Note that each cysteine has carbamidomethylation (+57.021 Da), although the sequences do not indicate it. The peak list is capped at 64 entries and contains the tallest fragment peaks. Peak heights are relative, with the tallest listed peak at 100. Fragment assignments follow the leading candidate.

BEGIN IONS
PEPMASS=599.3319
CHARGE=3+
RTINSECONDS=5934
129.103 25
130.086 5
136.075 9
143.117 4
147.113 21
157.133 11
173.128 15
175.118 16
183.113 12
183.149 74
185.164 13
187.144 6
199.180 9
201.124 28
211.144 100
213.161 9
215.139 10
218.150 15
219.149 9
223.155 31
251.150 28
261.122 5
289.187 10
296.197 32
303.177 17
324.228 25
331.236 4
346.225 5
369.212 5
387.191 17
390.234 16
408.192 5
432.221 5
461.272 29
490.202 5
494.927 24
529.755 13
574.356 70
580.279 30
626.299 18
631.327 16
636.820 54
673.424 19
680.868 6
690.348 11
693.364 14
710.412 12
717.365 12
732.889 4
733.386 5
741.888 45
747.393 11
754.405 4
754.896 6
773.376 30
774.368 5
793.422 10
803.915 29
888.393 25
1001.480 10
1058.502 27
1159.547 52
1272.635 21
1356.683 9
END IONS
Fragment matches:
- 173.128: a2
- 175.118: y1
- 183.113: b2-H2O
- 183.149: internal IP-CO
- 187.144: internal IT-CO
- 201.124: b2
- 211.144: internal IP
- 215.139: internal IT
- 296.197: b3-H2O
- 303.177: y2
- 324.228: internal IPL
- 387.191: y6^2
- 432.221: y3
- 494.927: y13^3
- 529.755: y9^2
- 580.279: y10^2
- 626.299: y5
- 636.820: y11^2
- 693.364: y12^2
- 732.889: y13-H2O^2
- 733.386: y13-H2O^2 M+1
- 741.888: y13^2
- 773.376: y6
- 888.393: y7
- 1001.480: y8
- 1058.502: y9
- 1159.547: y10
- 1272.635: y11
Assignment: LSIPLITGLDFGHEQR (90%)
PTMs: none
Backbone bonds with an ion: 13 of 15
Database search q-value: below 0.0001
Protein match: Murein tetrapeptide carboxypeptidase (ldcA, Q8XDJ8)
Position in protein: 258-273
Order not shown by the fragments: L1-S2, G12-H13
Apparently also in the isolation window: HIISINDLSRDDLNLVLATAAK/4 at m/z 598.84, with y1 147.113, y2 218.150, b2 251.150, y3 289.187, y4 390.234, y5 461.272, y6 574.356, y7 673.424, b7 793.422

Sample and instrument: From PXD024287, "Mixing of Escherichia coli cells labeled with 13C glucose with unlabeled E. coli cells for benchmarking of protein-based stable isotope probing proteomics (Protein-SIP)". The sample was taken from Escherichia coli. Experimental condition: strain: K-12; material: cell pellet; medium: M9 minimal medium with glucose. Protease used: trypsin. The instrument was Q Exactive Plus, and the fragmentation method was HCD.